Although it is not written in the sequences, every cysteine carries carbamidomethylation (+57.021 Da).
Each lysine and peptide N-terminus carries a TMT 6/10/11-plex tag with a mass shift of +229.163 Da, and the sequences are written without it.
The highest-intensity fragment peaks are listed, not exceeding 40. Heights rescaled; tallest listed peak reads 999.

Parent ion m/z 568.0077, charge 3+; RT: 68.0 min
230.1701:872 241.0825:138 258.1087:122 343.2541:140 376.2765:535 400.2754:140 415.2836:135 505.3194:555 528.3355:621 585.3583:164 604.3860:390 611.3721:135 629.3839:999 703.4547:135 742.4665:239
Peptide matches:
  LGQTLQEVVEK | 99%
Modified residues: only the fixed ones
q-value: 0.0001
Species: Danio rerio
Order not shown by the fragments: Q6-E7
Fragment assignments: [(376.2765, "y1"), (505.3194, "y2"), (604.3860, "y3"), (703.4547, "y4"), (343.2541, "b1"), (400.2754, "b2"), (528.3355, "b3"), (629.3839, "b4"), (742.4665, "b5"), (611.3721, "b4-H2O"), (258.1087, "int QE"), (230.1701, "cleaved tag")]

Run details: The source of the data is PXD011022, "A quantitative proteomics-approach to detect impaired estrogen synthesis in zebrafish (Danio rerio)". The sample was sourced from Danio rerio. The sample: material: liver; time: 21 days exposure. Proteins were cut into peptides with trypsin. Note that the instrument was Q Exactive.